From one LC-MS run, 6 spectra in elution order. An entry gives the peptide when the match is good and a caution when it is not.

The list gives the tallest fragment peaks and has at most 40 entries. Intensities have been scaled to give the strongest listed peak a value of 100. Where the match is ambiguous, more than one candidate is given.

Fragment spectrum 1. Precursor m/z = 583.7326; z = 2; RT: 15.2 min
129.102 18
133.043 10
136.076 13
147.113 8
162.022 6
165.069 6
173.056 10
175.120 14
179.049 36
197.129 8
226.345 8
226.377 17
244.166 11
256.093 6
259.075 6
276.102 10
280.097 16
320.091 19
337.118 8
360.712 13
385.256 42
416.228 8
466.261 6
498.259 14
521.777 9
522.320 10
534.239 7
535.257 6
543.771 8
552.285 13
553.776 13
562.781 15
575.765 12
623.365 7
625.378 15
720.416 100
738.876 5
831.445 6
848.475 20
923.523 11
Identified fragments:
179.049 y1 +C[Carbamidomethyl]
280.097 y2 +T
133.043 immonium C(cam)
Candidates:
1. QIDQQNC[Carbamidomethyl]TC[Carbamidomethyl] | 90%
Monoisotopic mass: 1165.4492 Da

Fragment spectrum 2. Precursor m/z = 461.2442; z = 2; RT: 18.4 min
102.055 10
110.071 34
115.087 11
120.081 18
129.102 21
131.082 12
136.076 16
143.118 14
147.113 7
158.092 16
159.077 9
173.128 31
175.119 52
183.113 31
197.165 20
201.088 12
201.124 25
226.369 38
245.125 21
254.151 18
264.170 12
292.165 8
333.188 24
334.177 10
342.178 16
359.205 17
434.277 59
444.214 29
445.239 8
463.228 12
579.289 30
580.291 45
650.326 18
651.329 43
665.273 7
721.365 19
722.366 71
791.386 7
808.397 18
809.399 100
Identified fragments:
175.119 y1 +R
359.205 y3 +PS
579.289 y5 +GY
650.326 y6 +A
721.365 y7 +A
808.397 y8 +S
201.124 b2 +IS
158.092 y1-NH3
245.125 y2-NH3
342.178 y3-NH3
183.113 b2-H2O
254.151 b3-H2O
173.128 a2
136.076 immonium Y
Candidates:
1. ISAAGYPSR | 99%
Monoisotopic mass: 920.4716 Da

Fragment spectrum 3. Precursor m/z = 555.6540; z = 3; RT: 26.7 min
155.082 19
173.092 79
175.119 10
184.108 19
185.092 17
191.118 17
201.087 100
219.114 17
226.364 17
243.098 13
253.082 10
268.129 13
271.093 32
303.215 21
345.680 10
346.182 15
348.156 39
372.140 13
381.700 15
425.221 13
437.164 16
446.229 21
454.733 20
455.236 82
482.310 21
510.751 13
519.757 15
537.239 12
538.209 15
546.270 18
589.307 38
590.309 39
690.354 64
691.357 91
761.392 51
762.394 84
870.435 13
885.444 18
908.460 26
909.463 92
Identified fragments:
175.119 y1 +R
482.310 y4 +PPL
885.444 b8
425.221 b4-NH3
519.757 b10-NH3^2+
Candidates:
1. STRPNTLDIGKPPLR | 60%

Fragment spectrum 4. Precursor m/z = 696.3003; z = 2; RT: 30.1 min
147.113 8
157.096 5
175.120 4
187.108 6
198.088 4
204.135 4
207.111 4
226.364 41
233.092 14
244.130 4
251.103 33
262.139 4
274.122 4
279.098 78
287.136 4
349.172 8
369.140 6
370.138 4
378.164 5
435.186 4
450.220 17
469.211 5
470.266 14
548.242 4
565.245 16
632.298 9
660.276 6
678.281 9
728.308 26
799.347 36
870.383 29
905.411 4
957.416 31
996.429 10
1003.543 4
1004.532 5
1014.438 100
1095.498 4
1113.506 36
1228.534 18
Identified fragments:
147.113 y1 +K
262.139 y2 +D
349.172 y3 +S
450.220 y4 +T
565.245 y5 +D
728.308 y6 +Y
799.347 y7 +A
870.383 y8 +A
957.416 y9 +S
1014.438 y10 +G
1113.506 y11 +V
1228.534 y12 +D
279.098 b2 +YD
378.164 b3 +V
435.186 b4 +G
244.130 y2-H2O
996.429 y10-H2O
1095.498 y11-H2O
251.103 a2
157.096 VG internal
287.136 GSAA internal
Candidates:
1. YDVGSAAYDTSDK | 99%
Monoisotopic mass: 1390.5889 Da

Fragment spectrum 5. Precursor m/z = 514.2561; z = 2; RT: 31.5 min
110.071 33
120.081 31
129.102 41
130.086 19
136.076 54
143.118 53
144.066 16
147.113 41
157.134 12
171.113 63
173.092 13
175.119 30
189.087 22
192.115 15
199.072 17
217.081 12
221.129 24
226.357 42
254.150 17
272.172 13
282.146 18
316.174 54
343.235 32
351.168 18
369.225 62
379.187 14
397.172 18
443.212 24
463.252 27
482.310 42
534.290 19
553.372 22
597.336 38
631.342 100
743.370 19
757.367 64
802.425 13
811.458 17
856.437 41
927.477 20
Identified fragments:
147.113 y1 +K
463.252 y4 +SQT
534.290 y5 +A
631.342 y6 +P
316.174 y6^2+
282.146 b3 +[Gln->pyro-Glu]-QGL
397.172 b4 +D
129.102 y1-H2O
130.086 y1-NH3
254.150 a3
Candidates:
1. [Gln->pyro-Glu]-QGLDPASQTK | 99%
Monoisotopic mass: 1026.4982 Da

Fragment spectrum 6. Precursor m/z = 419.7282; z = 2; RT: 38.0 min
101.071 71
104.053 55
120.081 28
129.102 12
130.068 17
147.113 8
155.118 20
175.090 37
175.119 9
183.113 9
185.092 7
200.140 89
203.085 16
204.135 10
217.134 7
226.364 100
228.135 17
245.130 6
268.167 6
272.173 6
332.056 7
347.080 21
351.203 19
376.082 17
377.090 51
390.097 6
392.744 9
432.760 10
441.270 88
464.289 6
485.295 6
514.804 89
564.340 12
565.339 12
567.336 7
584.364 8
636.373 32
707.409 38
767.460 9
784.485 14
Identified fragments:
147.113 y1 +K
204.135 y2 +G
351.203 y3 +F
464.289 y4 +L
565.339 y5 +T
636.373 y6 +A
707.409 y7 +A
203.085 b2 +MA
129.102 y1-H2O
175.090 a2
104.053 immonium M
120.081 immonium F
Candidates:
1. MAATLFGK | 99%
Monoisotopic mass: 837.4419 Da

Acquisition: Sample species: Homo sapiens. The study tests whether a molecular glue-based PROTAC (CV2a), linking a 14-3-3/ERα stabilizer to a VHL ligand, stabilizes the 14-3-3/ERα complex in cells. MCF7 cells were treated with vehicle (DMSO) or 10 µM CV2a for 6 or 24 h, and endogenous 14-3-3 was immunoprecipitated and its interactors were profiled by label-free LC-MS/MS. Sample details: strain: MCF7; material: cells; extract: pan-14-3-3 immunoprecipitation. Proteins were proteolysed with trypsin. Setup: Orbitrap Exploris 480, HCD.